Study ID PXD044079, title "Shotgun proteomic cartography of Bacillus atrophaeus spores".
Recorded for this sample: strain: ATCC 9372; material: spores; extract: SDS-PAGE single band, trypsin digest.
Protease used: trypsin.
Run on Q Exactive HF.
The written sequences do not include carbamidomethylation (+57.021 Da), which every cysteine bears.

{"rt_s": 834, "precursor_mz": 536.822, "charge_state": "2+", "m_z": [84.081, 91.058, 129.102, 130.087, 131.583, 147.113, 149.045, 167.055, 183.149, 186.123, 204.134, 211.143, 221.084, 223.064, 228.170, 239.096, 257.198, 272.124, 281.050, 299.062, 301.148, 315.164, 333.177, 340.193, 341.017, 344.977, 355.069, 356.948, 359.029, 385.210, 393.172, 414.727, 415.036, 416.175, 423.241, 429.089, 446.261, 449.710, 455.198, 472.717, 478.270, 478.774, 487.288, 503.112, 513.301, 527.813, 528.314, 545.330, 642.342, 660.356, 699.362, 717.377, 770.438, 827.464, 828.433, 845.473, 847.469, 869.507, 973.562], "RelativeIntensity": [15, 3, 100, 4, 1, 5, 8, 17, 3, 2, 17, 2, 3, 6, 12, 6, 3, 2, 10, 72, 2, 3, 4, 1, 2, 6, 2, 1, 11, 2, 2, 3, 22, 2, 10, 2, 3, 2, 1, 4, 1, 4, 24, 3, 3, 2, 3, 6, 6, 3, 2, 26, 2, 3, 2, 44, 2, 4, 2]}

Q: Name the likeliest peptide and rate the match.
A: VKKGDVLEGK (99%)

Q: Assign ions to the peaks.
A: 129.102: y1-H2O, 845.473: y8, 717.377: y7, 487.288: y9(2+), 204.134: y2, 84.081: imm K-NH3, 228.170: b2, 423.241: y8(2+), 545.330: y5, 642.342: y6-H2O, 147.113: y1, 869.507: b8, 333.177: y3, 478.774: y9-NH3(2+), 130.087: y1-NH3, 528.314: b5, 315.164: y3-H2O, 446.261: y4, 827.464: y8-H2O, 414.727: y8-NH3(2+), 660.356: y6, 186.123: y2-H2O, 699.362: y7-H2O, 527.813: precursor-H2O(2+), 301.148: internal KGD, 272.124: internal GDV, 973.562: y9, 385.210: internal GDVL, 211.143: b2-NH3